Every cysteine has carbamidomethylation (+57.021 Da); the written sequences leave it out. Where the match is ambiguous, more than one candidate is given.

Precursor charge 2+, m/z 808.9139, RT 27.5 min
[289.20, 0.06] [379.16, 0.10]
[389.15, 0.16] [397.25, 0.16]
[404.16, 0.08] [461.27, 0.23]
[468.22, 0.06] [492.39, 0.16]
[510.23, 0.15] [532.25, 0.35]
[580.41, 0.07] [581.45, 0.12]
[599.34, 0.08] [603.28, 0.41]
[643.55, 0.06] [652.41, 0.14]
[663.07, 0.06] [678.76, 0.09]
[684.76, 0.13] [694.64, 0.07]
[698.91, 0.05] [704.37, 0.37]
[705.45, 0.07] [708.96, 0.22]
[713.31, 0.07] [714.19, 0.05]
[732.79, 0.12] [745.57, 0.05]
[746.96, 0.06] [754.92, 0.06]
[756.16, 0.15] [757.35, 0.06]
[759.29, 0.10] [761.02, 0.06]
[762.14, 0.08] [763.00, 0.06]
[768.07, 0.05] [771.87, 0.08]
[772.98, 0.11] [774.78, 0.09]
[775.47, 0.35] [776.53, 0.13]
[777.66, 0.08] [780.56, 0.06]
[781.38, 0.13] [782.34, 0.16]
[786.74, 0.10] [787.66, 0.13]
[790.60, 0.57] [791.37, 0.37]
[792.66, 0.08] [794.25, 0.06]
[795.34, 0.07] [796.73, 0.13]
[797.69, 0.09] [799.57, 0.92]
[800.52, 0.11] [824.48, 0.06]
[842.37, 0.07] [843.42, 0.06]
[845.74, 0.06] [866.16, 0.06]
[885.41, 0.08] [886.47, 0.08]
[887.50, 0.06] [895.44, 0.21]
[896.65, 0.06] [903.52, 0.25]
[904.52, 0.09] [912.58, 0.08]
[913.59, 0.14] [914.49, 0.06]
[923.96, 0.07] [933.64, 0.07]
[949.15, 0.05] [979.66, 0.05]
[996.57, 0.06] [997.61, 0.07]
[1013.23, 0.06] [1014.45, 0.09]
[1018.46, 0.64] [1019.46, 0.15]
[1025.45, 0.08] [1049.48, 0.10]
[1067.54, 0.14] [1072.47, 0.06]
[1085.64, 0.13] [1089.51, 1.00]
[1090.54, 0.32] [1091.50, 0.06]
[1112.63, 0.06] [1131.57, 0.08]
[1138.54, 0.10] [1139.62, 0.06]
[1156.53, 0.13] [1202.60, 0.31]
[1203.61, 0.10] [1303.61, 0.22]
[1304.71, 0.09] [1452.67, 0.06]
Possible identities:
- Q[Deamidated]ALTLADQATAAGDAAK, confident, 99%
Mods: deamidation on Q1 | Chemical formula: C67H113N19O27 | Monoisotopic mass: 1615.8053 Da | Precursor mass error: +4.9 ppm | Source protein: PspA protein (pspA, P9WHP5) | Location: 78-94 | Taxon: Mycobacterium tuberculosis | Neutral mass: 1615.813 Da
Fragment annotation:
289.20: y3
397.25: b4-18
404.16: y4
461.27: y5
510.23: b5-18 or y11^2
532.25: y6
581.45: b6-18
599.34: b6
603.28: y7
652.41: y14^2
704.37: y8
705.45: y8+i
708.96: y15^2
775.47: y9
776.53: y9+i
799.57: precursor-18^2
824.48: b8-18
842.37: b8
885.41: y10-18 or a9
895.44: b9-18
903.52: y10
904.52: y10+i
913.59: b9
914.49: b9+i
996.57: b10-18
1014.45: b10
1018.46: y11
1019.46: y11+i
1067.54: b11-18
1072.47: y12-17
1085.64: b11
1089.51: y12
1090.54: y12+i
1138.54: b12-18
1156.53: b12
1202.60: y13
1203.61: y13+i
1303.61: y14
1304.71: y14+i
1452.67: b16-18

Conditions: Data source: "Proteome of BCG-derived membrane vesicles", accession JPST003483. Taxon: Mycobacterium tuberculosis variant bovis BCG. The sample: strain: BCG; material: membrane vesicles; extract: SDS-PAGE in-gel tryptic digest. The proteins underwent trypsin digestion. The measurements were made on LTQ Orbitrap Velos Pro. Fragment masses are of low resolution, good to about 0.5 m/z.